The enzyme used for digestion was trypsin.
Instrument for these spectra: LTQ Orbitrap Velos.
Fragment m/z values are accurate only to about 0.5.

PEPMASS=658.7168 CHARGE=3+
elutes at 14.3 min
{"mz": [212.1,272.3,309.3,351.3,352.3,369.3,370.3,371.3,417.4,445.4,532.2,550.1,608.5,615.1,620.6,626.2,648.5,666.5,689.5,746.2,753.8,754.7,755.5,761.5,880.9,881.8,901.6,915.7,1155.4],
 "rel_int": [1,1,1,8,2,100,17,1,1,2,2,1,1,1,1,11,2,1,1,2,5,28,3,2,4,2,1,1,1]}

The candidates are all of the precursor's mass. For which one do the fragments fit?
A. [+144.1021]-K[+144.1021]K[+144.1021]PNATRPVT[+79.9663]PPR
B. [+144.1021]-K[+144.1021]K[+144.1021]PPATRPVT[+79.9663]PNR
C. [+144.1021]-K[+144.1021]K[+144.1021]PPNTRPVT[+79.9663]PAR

The answer is A, [+144.1021]-K[+144.1021]K[+144.1021]PNATRPVT[+79.9663]PPR.

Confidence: 99%
Peak identities:
351.3 → y3-H2O
352.3 → y3-H2O isotope
369.3 → y3
370.3 → y3 isotope
532.2 → y4-H2O
626.2 → precursor-H3PO4^3
746.2 → y6
754.7 → b10-H3PO4^2